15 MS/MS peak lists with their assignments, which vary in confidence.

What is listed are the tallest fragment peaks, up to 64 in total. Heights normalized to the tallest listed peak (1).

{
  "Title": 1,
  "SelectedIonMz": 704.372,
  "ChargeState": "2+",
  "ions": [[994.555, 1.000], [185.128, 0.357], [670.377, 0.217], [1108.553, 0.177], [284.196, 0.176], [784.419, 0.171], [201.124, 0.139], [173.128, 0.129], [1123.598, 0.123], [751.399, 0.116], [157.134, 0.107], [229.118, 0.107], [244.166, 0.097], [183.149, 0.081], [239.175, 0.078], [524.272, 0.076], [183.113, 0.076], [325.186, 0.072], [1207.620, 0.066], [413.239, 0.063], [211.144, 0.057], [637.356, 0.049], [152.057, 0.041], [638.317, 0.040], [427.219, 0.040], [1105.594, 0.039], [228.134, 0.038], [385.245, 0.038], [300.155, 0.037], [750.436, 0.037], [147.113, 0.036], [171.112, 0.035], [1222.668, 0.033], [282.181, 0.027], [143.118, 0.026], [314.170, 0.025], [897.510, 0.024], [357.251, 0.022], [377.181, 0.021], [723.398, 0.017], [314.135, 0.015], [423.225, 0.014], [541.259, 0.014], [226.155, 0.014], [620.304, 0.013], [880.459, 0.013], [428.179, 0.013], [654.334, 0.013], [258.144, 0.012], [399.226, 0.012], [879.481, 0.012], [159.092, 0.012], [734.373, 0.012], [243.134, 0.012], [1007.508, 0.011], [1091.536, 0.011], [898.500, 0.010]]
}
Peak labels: 147.113 y1 | 423.225 y3 | 524.272 y4 | 637.356 y5 | 750.436 y6 | 879.481 y7 | 1108.553 y9 | 1207.620 y10 | 201.124 b2 | 258.144 y2-H2O | 183.113 b2-H2O | 282.181 b3-H2O | 173.128 a2
Match: VTVNN(deam)EIITFEK (prob. 0.50); VTVN(deam)NEIITFEK (prob. 0.45)
The peaks do not settle the modification site.
Taxon: Caenorhabditis elegans

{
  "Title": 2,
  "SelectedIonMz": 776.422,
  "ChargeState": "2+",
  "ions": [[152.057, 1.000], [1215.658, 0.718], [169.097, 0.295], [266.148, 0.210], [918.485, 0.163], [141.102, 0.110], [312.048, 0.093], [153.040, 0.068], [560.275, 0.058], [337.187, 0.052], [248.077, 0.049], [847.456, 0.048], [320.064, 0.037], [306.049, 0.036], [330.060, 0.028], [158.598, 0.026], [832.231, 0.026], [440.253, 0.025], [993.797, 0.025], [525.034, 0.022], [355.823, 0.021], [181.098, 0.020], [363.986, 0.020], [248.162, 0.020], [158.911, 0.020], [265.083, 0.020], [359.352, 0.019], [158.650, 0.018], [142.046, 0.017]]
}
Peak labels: 248.162 y2 | 847.456 y9 | 918.485 y10 | 1215.658 y13 | 169.097 b2 | 266.148 b3 | 337.187 b4 | 141.102 a2 | 440.253 internal PTVAA
Match: (+26)-AAPAPTVAAPASSSVTK (prob. 0.40)

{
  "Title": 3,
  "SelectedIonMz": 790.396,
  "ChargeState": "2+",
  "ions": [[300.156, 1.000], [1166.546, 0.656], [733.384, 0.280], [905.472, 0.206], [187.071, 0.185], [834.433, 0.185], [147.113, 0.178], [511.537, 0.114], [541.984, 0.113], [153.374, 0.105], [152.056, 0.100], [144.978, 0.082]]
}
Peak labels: 733.384 y7 | 834.433 y8 | 905.472 y9 | 1166.546 y11 | 187.071 b2 | 300.156 b3
Match: GELIC(cam)TATGSSLVDR via the M+1 peak (prob. 0.90)
Taxon: Caenorhabditis elegans

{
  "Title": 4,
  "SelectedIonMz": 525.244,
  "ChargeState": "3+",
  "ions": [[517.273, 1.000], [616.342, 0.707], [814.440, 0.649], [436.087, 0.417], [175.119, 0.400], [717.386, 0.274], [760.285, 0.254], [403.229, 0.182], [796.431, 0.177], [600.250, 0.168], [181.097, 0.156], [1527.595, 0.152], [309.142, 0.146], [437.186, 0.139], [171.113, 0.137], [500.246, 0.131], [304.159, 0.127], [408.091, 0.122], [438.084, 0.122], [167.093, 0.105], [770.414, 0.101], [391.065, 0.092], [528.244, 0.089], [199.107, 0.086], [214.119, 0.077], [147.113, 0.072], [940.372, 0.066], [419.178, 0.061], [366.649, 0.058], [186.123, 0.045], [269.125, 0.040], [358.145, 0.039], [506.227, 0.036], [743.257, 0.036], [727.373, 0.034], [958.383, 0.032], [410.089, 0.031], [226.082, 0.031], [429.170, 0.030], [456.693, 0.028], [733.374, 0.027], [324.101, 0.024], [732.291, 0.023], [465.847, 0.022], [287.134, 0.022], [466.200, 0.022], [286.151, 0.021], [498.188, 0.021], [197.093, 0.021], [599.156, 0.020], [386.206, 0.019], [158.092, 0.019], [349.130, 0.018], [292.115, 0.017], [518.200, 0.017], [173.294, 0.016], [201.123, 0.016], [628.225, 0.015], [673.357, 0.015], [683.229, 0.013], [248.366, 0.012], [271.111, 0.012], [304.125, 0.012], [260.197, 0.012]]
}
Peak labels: 175.119 y1 | 304.159 y2 | 403.229 y3 | 517.273 y4 | 616.342 y5 | 717.386 y6 | 814.440 y7 | 437.186 b3 | 600.250 b4 | 760.285 b5 | 429.170 b6^2 | 958.383 b7 | 158.092 y1-NH3 | 286.151 y2-H2O | 287.134 y2-NH3 | 386.206 y3-NH3 | 500.246 y4-NH3 | 796.431 y7-H2O | 226.082 b2-NH3 | 419.178 b3-H2O | 292.115 b4-NH3^2 | 743.257 b5-NH3 | 940.372 b7-H2O | 732.291 a5 | 171.113 internal PT-CO | 181.097 internal PT-H2O | 186.123 internal VN-CO | 199.107 internal PT | 201.123 internal TV | 214.119 internal VN | 324.101 internal YC(cam)
Match: NQH(cam)YC(cam)PTVNVER (prob. 0.70)

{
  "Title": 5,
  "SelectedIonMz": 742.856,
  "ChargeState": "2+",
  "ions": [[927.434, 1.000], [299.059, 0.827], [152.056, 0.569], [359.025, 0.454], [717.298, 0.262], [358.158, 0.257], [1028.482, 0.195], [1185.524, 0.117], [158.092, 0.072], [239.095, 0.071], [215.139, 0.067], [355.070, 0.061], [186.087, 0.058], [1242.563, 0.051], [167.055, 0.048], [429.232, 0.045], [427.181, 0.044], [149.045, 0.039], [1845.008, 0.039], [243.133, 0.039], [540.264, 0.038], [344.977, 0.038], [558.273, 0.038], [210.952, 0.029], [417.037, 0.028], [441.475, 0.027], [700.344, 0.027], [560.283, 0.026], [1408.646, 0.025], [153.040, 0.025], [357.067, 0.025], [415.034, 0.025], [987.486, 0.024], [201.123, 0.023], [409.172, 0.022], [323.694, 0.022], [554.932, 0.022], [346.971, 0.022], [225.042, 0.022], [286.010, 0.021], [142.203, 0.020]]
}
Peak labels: 717.298 y6 | 927.434 y8 | 1028.482 y9 | 1242.563 y11 | 243.133 b2 | 358.158 b3 | 558.273 b5 | 158.092 y1-NH3 | 540.264 b5-H2O | 215.139 a2 | 201.123 internal VT
Match: IEDVTPIPSD(-h2o)C(cam)TR (prob. 0.30); IEDVTPIPS(-h2o)DC(cam)TR (prob. 0.05)
The peaks do not settle the modification site.

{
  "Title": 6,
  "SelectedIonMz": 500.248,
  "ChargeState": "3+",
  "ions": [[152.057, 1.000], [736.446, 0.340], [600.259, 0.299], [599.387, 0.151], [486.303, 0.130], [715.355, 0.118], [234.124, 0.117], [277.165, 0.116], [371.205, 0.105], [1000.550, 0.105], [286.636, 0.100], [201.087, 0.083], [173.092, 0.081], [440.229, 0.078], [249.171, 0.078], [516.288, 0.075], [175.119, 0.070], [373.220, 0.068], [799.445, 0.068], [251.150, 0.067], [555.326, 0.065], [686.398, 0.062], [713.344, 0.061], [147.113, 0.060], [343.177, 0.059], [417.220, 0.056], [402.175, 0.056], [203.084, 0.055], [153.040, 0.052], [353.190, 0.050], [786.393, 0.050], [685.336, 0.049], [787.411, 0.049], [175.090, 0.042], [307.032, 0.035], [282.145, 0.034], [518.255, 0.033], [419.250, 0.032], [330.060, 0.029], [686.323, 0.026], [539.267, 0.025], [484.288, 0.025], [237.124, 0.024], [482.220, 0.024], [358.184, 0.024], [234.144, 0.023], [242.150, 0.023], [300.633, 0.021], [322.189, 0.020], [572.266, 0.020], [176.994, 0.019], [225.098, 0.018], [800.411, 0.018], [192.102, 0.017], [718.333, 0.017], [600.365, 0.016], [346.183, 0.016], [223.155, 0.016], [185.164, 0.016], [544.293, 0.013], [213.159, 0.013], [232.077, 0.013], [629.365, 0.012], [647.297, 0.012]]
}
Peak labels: 147.113 y1 | 234.144 y2 | 371.205 y3 | 484.288 y4 | 555.326 y5 | 715.355 y6 | 358.184 y6^2 | 786.393 y7 | 277.165 b2 | 440.229 b3 | 600.259 b4 | 300.633 b4^2 | 713.344 b5 | 353.190 y3-H2O | 249.171 a2 | 572.266 a4 | 322.189 internal AIH | 482.220 internal C(cam)AIH
Match: (+26)-LHYC(cam)IAC(cam)AIHSK (prob. 0.85)
Taxon: Caenorhabditis elegans

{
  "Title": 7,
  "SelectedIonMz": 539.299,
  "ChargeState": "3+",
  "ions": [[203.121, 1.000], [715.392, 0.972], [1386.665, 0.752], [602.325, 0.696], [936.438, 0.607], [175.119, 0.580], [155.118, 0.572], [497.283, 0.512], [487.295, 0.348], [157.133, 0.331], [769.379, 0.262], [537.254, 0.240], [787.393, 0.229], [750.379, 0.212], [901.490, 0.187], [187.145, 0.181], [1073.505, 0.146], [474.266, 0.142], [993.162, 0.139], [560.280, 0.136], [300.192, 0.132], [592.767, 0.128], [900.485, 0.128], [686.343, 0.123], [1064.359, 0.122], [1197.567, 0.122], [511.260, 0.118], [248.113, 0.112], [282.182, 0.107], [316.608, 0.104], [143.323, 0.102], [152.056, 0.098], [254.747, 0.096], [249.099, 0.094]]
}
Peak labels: 175.119 y1 | 487.295 y4 | 602.325 y5 | 686.343 b6 | 787.393 b7 | 900.485 b8 | 769.379 b7-H2O | 901.490 b8 iso1
Match: VTRAEETLLDQAIR via the M+1 peak (prob. 0.90)
Taxon: Caenorhabditis elegans

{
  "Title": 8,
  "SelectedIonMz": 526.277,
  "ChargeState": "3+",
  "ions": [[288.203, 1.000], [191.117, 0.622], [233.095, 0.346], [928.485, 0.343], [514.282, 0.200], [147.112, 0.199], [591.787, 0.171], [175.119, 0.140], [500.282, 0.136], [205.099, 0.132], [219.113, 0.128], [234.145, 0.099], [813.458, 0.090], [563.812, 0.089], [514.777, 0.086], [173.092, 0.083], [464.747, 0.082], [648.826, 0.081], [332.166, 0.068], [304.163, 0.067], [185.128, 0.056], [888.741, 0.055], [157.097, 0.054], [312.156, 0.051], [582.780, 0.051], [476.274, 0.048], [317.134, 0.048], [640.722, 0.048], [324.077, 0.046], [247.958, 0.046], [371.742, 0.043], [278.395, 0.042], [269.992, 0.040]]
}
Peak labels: 175.119 y1 | 288.203 y2 | 500.282 y4 | 813.458 y7 | 928.485 y8 | 464.747 y8^2 | 514.282 y9^2 | 563.812 y10^2 | 219.113 b2 | 191.117 a2 | 205.099 internal TM-CO | 233.095 internal TM | 332.166 internal TMV
Match: AFTMVVN(deam)GQKPDIR (prob. 0.99)
Taxon: Caenorhabditis elegans

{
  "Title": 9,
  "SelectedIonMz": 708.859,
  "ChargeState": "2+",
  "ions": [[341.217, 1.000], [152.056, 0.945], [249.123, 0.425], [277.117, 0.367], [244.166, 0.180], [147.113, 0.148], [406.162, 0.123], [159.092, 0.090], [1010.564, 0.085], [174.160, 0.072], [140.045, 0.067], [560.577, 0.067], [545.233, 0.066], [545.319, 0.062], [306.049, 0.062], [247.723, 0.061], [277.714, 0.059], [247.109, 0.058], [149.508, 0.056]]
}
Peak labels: 147.113 y1 | 244.166 y2 | 341.217 y3 | 1010.564 y9 | 277.117 b2 | 406.162 b3 | 249.123 a2
Match: FEELENALEPPK via the M+1 peak (prob. 0.90)
Taxon: Caenorhabditis elegans

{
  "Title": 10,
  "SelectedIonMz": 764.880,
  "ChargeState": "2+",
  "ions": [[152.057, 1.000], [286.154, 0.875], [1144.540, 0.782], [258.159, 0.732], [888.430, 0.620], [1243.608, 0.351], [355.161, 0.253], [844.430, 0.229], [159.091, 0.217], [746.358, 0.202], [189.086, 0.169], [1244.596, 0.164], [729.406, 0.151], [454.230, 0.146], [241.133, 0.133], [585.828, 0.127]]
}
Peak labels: 729.406 y6 | 844.430 y7 | 1144.540 y10 | 1243.608 y11 | 286.154 b2 | 258.159 a2 | 159.091 Imm-W
Match: WVVADNN(deam)GQIQQR (prob. 0.85)
Taxon: Caenorhabditis elegans

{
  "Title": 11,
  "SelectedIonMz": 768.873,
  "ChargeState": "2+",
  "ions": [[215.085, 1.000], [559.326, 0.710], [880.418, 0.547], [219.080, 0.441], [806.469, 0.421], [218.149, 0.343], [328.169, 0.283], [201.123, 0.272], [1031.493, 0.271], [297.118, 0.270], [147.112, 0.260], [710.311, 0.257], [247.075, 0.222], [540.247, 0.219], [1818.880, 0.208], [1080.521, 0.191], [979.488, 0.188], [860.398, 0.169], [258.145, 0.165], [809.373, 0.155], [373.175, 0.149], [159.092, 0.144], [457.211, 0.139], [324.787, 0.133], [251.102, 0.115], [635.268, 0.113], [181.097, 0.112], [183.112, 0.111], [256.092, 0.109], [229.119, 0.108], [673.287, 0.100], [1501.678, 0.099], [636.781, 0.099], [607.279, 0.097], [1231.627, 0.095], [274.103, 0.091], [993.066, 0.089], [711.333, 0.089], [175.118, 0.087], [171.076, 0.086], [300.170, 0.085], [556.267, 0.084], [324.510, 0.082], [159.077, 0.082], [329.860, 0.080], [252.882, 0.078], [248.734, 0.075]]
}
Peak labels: 175.118 y1 | 710.311 y6 | 809.373 y7 | 880.418 y8 | 979.488 y9 | 1080.521 y10 | 215.085 b2 | 328.169 b3 | 457.211 b4 | 540.247 b5-H2O | 300.170 a3 | 256.092 internal SDA-H2O | 274.103 internal SDA
Match: (+26)-MGIETVAVFSDADR (prob. 0.85)
Taxon: Caenorhabditis elegans

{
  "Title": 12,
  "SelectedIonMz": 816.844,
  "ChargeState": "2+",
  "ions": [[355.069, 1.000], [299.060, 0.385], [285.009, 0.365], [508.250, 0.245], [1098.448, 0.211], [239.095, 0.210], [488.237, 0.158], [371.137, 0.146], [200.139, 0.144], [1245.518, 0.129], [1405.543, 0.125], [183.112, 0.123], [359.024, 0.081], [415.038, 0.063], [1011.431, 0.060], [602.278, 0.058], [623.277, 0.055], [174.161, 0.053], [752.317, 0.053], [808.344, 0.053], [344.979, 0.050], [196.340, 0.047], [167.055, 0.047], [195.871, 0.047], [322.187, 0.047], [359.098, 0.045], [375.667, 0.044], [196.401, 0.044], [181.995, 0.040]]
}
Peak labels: 322.187 y2 | 508.250 y4 | 623.277 y5 | 752.317 y6 | 1098.448 y9 | 1245.518 y10 | 1405.543 y11 | 371.137 b3-NH3 | 200.139 a2
Match: QVC(cam)FSC(cam)VEN(deam)GEFR (prob. 0.99)
Taxon: Caenorhabditis elegans

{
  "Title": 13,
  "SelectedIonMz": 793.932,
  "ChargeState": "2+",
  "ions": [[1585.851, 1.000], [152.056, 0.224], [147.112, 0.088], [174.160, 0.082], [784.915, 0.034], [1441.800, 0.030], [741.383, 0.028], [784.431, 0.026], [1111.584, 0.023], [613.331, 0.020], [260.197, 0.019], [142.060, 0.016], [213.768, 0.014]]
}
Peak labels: 147.112 y1 | 260.197 y2 | 613.331 b5 | 741.383 b6 | 1111.584 b9 | 784.431 precursor-H2O^2 | 784.915 precursor-NH3^2 | 1585.851 precursor
Match: RDEVIQQLETNLK via the M+1 peak (prob. 0.90)
Taxon: Caenorhabditis elegans

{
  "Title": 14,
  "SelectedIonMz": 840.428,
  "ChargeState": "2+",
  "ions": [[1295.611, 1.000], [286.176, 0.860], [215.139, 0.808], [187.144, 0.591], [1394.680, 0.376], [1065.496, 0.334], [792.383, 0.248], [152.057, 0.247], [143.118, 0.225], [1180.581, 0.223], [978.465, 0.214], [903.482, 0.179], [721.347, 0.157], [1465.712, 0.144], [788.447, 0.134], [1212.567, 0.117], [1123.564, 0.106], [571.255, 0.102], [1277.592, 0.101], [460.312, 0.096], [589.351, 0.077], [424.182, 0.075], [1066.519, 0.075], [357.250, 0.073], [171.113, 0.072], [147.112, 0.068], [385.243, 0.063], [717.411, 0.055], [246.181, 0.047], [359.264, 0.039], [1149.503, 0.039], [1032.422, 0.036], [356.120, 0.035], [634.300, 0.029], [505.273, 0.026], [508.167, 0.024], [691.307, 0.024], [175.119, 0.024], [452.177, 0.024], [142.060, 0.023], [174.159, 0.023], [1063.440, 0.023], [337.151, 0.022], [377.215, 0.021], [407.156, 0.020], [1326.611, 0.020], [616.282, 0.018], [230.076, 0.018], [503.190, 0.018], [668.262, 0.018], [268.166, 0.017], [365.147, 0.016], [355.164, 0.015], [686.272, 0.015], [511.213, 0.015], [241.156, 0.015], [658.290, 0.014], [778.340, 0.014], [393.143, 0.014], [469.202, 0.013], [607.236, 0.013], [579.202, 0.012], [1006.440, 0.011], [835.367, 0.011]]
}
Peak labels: 147.112 y1 | 246.181 y2 | 359.264 y3 | 460.312 y4 | 589.351 y5 | 717.411 y6 | 788.447 y7 | 903.482 y8 | 1123.564 y10 | 1180.581 y11 | 1295.611 y12 | 1394.680 y13 | 1465.712 y14 | 215.139 b2 | 286.176 b3 | 385.243 b4 | 1277.592 y12-H2O | 268.166 b3-H2O | 187.144 a2 | 357.250 a4 | 143.118 internal AV-CO | 171.113 internal AV | 230.076 internal N(deam)GG | 407.156 internal GYDA
Match: TLAVN(deam)GGYDAQETLVK (prob. 0.99)
Taxon: Caenorhabditis elegans

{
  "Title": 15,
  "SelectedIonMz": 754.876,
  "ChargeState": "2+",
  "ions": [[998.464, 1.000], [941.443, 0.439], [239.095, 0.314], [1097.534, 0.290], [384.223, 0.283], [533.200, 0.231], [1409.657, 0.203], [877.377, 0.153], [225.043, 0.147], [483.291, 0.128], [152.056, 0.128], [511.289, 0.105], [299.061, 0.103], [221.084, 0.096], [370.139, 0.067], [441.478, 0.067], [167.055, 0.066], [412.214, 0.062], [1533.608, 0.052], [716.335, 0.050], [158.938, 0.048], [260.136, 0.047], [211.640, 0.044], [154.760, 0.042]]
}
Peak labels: 716.335 y7 | 941.443 y10 | 998.464 y11 | 1097.534 y12 | 412.214 b5 | 511.289 b6 | 384.223 a5 | 483.291 a6
Match: GPSGLVGPAGP(ox)AGDQGR (prob. 0.35)

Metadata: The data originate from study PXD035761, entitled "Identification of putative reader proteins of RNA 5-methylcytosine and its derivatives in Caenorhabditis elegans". Species: Caenorhabditis elegans. Digestion was done with trypsin. The peptides were measured on Q Exactive. Note that fragments of known charge are reported as if singly charged.